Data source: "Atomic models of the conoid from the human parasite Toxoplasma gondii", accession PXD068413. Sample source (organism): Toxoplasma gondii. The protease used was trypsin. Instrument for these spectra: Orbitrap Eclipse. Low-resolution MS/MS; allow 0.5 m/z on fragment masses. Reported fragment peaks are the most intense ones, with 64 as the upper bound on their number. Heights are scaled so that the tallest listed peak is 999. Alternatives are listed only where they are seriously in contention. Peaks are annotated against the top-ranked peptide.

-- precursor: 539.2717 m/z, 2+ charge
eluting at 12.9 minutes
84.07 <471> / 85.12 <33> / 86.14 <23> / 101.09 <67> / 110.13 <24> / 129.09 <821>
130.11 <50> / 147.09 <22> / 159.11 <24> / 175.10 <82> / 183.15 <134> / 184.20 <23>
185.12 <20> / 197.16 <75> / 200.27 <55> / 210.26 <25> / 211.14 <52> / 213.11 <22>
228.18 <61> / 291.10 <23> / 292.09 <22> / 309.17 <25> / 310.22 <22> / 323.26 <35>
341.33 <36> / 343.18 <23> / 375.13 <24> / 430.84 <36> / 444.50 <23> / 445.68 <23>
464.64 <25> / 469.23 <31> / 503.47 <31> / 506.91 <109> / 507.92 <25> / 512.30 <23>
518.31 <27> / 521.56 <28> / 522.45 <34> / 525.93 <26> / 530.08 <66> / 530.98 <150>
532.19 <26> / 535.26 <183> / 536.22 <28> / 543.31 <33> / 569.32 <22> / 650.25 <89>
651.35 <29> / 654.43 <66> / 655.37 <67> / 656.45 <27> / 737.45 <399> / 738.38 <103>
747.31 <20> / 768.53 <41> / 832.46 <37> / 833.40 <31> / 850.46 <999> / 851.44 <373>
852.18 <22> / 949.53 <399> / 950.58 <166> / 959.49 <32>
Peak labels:
y1	175.10
y3	375.13
y4	535.26
y5	650.25
y6	737.45
y7	850.46
y8	949.53
b2	228.18
b3	341.33
b5	543.31
y4-NH3	518.31
y7-H2O	832.46
b2-H2O	210.26
b2-NH3	211.14
b3-H2O	323.26
a1	101.09
a2	200.27
y4 13C	536.22
y5 13C	651.35
y6 13C	738.38
y7 13C	851.44
y8 13C	950.58
Likeliest peptide: KVLSDC[+57.0215]AER (secure, 99%)
Mods: carbamidomethylation on C6 | Molecular formula: C43H76N14O16S | Precursor mass error: +0.4 ppm | Cleavages seen: 7 of 8 | Source protein: Bax inhibitor 1, related protein (TGME49_255895, S8F3E8) | Location: 513-521 | Residues whose order the peaks leave open: A7-E8